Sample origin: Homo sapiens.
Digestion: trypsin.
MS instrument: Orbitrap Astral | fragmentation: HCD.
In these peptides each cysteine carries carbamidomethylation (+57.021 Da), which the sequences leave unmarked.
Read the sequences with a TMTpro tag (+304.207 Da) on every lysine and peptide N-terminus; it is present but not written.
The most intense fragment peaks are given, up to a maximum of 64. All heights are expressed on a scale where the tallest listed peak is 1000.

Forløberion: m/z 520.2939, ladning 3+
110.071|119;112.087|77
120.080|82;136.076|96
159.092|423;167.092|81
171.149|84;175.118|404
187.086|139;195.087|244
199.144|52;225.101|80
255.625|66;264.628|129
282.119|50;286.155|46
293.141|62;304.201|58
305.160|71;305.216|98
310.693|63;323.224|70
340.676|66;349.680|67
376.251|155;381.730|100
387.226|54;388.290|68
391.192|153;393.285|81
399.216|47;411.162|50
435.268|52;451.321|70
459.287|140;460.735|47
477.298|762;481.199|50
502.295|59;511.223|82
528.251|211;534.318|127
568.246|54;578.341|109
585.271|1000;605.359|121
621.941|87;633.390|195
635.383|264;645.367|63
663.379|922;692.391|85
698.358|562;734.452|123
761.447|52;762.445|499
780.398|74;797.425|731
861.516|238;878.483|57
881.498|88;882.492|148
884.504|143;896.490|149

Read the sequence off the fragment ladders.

The neutral mass calculated from the precursor m/z 520.2939 and charge 3+ is 1557.860 Da.

y ions in order from the C-terminus, measured from water plus a proton (19.018):
y1 175.118: +156.100 = R
y3 391.192: +216.074 = possibly D + T, or E + S (order not shown)
y4 528.251: +137.059 = H
y5 585.271: +57.020 = G
y6 698.358: +113.087 = L/I
y7 797.425: +99.067 = V
y8 896.490: +99.065 = V
The last y ion falls 662.38 short of MH+, which corresponds to residues not identified by this step

b-ion ladder, read starting at the N-terminus, from a single proton (1.007):
b1 376.251: +375.244 = A with the terminal +304.21
b2 477.298: +101.047 = T
b3 663.379: +186.081 = W
b4 762.445: +99.066 = V
b5 861.516: +99.071 = V

From these steps alone: ATWVVLGH<216.074>R. Any L could be I.

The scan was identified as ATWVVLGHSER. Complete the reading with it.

216.074 = SE (calculated 216.075)
Whole peptide: calculated 1557.859 Da, measured 1557.860.

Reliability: 0.99
Assignments:
110.07	H immonium
112.09	R-NH3 immonium
159.09	W immonium
167.09	internal GH-CO
171.15	internal VV-CO
175.12	y1+
195.09	internal GH
199.14	internal VV
255.63	y4-H2O++
264.63	y4++
282.12	internal GHS
286.16	internal WV
293.14	y5++
305.22	cleaved tag
340.68	y6-H2O++
349.68	y6++
376.25	b1+
391.19	y3+
399.22	y7++
411.16	internal GHSE
459.29	b2-H2O+
477.30	b2+
511.22	y4-NH3+
528.25	y4+
568.25	y5-NH3+
585.27	y5+
635.38	a3+
645.37	b3-H2O+
663.38	b3+
698.36	y6+
734.45	a4+
762.45	b4+
780.40	y7-NH3+
797.43	y7+
861.52	b5+
878.48	y8-H2O+
896.49	y8+